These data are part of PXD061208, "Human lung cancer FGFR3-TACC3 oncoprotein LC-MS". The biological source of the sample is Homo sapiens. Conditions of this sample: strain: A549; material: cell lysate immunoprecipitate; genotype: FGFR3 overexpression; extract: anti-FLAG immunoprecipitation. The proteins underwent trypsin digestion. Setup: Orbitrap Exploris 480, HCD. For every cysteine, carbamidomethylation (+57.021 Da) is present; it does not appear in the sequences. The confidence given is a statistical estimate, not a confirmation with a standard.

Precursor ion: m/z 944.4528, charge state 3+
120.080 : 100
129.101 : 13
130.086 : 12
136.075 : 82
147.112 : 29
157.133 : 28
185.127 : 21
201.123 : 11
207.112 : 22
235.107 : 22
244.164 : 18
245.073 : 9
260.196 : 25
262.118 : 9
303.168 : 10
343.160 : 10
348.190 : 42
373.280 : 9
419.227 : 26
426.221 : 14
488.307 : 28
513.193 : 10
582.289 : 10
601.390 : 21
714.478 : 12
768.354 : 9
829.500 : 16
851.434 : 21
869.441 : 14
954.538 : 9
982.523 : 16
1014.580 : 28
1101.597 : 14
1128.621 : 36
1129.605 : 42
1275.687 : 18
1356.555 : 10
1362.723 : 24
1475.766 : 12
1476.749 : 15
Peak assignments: {"y1 +K": 147.112, "y2 +I": 260.196, "y3 +I": 373.280, "y4 +D": 488.307, "y5 +I": 601.390, "y6 +I": 714.478, "y7 +D": 829.500, "y9 +AN": 1014.580, "y10 +N": 1128.621, "y11 +F": 1275.687, "y12 +S": 1362.723, "b2 +AL": 185.127, "b3 +Y": 348.190, "b4 +A": 419.227, "b5 +Y": 582.289, "b7 +DA": 768.354, "b12": 1356.555, "y1-H2O": 129.101, "y1-NH3": 130.086, "y15-H2O²⁺": 851.434, "a2": 157.133, "internal-LS": 201.123, "internal-YA-CO": 207.112, "internal-YA": 235.107, "internal-FN": 262.118, "internal-NDI": 343.160, "internal-YAYD": 513.193, "imm F": 120.080, "imm Y": 136.075}
Peptide matches:
- ALYAYDAQDTDELSFNANDIIDIIK [99%]
Modifications: none; Formula: C126H191N29O45; Mass error: -6.5 ppm; Bonds covered: 17 of 24; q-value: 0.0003; Protein's organism: Homo sapiens; Neutral mass: 2830.337 Da